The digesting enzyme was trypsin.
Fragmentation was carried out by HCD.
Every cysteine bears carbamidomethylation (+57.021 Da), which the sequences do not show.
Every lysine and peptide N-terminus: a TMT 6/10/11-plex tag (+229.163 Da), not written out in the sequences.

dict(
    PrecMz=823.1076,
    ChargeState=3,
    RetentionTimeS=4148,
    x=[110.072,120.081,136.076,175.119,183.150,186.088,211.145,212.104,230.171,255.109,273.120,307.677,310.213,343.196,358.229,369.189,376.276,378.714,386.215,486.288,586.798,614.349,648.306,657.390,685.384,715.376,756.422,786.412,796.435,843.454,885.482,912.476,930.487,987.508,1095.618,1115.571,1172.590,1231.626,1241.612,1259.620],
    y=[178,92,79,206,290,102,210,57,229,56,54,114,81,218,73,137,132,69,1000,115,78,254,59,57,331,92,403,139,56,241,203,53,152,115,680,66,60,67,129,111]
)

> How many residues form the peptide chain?
22 residues.

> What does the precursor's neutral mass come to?
2466.301 Da, obtained as 3 × (m/z − 1.00728).

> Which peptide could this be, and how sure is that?
QQQAASSGQGSIPIVATLDPNR [very high, 99%]

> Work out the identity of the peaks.
175.119  y1
386.215  y3
715.376  y6
786.412  y7
885.482  y8
1095.618  y10
358.229  b1
486.288  b2
614.349  b3
685.384  b4
756.422  b5
843.454  b6
930.487  b7
987.508  b8
1115.571  b9
1172.590  b10
1259.620  b11
369.189  y3-NH3
912.476  b7-H2O
1241.612  b11-H2O
657.390  a4
1231.626  a11
183.150  int(IP-CO)
186.088  int(GQ)
211.145  int(IP)
212.104  int(PN)
255.109  int(SGQ-H2O)
273.120  int(SGQ)
310.213  int(PIV)
230.171  whole tag